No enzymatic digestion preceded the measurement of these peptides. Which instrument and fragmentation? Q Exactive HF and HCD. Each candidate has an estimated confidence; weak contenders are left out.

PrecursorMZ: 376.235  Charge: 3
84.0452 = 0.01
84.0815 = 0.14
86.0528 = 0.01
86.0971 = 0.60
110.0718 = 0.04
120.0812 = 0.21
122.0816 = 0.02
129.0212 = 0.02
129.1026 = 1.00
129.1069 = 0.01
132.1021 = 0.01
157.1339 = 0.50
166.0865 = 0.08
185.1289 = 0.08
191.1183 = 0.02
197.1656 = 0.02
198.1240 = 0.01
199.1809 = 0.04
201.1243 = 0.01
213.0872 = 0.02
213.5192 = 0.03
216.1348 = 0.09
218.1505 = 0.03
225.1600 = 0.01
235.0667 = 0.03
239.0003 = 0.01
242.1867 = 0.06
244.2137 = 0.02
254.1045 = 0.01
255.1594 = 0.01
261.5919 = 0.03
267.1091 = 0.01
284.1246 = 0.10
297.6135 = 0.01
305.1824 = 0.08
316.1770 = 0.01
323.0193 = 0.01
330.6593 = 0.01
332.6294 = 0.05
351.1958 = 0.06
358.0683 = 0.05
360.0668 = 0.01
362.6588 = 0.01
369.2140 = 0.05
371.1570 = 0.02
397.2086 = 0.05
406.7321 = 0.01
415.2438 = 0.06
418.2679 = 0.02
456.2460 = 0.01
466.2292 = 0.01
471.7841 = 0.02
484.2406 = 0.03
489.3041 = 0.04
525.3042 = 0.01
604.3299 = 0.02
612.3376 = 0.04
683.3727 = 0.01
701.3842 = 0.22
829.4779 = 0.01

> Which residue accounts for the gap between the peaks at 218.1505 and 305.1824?
The spacing of 87.0319 matches serine (S), whose residue mass is 87.0320.

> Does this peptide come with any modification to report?
No modifications to list.

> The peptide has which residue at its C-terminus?
A = alanine.

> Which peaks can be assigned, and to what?
- y2, 218.1505
- y3, 305.1824
- y4, 418.2679
- y5, 489.3041
- y6, 604.3299
- y7, 701.3842
- y7++, 351.1958
- y8, 829.4779
- y8++, 415.2438
- y9++, 471.7841
- b2, 185.1289
- y2-NH3, 201.1243
- y7-H2O, 683.3727
- y8-NH3++, 406.7321
- a2, 157.1339
- int SK-H2O, 198.1240
- int PD, 213.0872
- int SK, 216.1348
- int IK, 242.1867
- int PDA, 284.1246
- int PDAI, 397.2086
- int PDAIS, 484.2406
- int PDAISK, 612.3376
- imm K-NH3, 84.0815
- imm L/I, 86.0971

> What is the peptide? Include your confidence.
- ALIKPDAISKA	secure

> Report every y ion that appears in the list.
y2, y3, y4, y5, y6, y7, y8 and y9.